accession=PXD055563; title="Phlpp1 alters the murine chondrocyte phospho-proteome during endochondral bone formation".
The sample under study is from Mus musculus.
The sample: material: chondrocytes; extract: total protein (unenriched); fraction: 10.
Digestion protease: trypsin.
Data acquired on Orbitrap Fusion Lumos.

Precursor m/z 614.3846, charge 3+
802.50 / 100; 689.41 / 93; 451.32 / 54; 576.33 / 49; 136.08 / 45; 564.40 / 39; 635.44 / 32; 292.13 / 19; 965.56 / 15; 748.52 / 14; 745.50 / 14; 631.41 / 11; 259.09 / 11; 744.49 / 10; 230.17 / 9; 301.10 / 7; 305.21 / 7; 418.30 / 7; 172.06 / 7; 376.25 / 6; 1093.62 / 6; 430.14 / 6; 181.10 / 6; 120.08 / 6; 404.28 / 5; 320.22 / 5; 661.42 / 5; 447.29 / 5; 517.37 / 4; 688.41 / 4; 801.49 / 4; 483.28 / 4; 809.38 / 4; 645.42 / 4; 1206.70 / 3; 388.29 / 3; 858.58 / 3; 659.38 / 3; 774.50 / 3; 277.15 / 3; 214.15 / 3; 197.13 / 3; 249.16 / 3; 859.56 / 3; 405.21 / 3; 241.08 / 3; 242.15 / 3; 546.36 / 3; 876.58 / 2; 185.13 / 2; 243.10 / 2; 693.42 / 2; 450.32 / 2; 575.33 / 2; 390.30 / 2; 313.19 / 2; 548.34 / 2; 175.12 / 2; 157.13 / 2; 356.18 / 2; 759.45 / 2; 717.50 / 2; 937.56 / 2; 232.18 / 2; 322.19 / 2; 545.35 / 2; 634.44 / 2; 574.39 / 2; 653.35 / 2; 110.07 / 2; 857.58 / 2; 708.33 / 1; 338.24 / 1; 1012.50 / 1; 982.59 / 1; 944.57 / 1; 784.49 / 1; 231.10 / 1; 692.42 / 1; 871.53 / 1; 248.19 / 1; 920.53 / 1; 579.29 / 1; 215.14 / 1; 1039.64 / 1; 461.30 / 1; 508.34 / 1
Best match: (tmtpro)-AAEILYQLALK(tmtpro) (prob. 0.99)
Elemental formula: C74[13C]14H147N15[15N]4O22
Precursor mass error: +0.0 ppm
Share of listed intensity explained: 73%
Cleavages seen: 10 of 10
From protein: Alpha-mannosidase 2 (Man2a1, P27046)
Location: 526-536
Residues the ladder does not order: none
Marked peaks:
136.08  Imm-Y
157.13  internal LA-CO
185.13  internal LA
214.15  internal QL-CO
242.15  internal QL
249.16  internal LY-CO
277.15  internal LY
292.13  internal YQ
305.21  tag ion
313.19  internal QLA
376.25  b1
405.21  internal LYQ
447.29  b2
451.32  y1
548.34  a3
564.40  y2
576.33  b3
635.44  y3
661.42  a4
689.41  b4
748.52  y4
774.50  a5
784.49  b5-H2O
802.50  b5
859.56  y5-NH3
876.58  y5
937.56  a6
965.56  b6
1039.64  y6
1093.62  b7
1206.70  b8